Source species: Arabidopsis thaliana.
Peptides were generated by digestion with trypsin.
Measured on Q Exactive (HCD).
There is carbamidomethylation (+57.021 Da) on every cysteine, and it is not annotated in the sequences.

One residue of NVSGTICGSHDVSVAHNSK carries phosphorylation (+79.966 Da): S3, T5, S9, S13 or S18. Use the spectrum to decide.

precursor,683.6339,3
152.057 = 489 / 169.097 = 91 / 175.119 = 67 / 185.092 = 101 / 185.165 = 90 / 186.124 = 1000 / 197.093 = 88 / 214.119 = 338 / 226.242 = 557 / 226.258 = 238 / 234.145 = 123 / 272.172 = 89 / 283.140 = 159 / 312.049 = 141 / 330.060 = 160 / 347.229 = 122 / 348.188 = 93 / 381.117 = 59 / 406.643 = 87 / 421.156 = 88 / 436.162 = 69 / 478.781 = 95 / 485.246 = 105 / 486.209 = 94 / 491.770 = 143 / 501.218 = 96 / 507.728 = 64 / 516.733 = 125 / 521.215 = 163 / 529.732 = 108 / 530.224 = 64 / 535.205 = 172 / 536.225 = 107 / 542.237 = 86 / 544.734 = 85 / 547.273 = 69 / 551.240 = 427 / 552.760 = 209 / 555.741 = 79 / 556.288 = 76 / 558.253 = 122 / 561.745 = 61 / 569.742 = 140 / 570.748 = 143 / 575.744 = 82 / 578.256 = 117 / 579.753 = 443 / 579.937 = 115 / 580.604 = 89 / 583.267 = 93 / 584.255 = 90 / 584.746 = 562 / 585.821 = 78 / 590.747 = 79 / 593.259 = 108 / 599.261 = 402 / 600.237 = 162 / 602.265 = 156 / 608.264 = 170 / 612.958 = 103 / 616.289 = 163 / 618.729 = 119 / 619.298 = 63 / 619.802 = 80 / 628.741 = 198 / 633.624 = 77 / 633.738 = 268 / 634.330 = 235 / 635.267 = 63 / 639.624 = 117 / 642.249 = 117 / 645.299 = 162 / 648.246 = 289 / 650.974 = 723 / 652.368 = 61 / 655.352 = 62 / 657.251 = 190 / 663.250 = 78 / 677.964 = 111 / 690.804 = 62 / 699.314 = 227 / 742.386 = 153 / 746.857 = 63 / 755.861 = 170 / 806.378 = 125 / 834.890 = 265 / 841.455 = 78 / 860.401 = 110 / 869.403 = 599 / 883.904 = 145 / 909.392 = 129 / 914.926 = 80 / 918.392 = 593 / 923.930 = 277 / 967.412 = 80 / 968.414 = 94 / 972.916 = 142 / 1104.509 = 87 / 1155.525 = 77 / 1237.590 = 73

With the modification on S3 there is a fit to b3 at 381.117, y15(2+) at 806.378 and y16(2+) at 834.890; with it on T5 there is not. S3 accounts for y13(2+) at 699.314, y14(2+) at 755.861 and y16(2+) at 834.890, which S9 cannot do. The modification must be on S3, not on S13, to fit y13(2+) at 699.314, y14(2+) at 755.861 and y16(2+) at 834.890. It is on S3, making the peptide NVS[Phospho]GTICGSHDVSVAHNSK.

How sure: secure
Marked peaks:
a2	186.124
b2-NH3	197.093
b2	214.119
y2	234.145
b3-H3PO4	283.140
y3	348.188
b3	381.117
y4	485.246
y10(2+)	547.273
b11-H3PO4(2+)	555.741
y5	556.288
y12(2+)	619.298
y12(2+)+i	619.802
parent-H3PO4(3+)	650.974
y6	655.352
parent-NH3(3+)	677.964
y13-NH3(2+)	690.804
y13(2+)	699.314
y7	742.386
y14-H2O(2+)	746.857
y14(2+)	755.861
y15(2+)	806.378
y16(2+)	834.890
y8	841.455
y17-H3PO4(2+)	869.403
y17-H2O(2+)	909.392
y17(2+)	918.392
y12	1237.590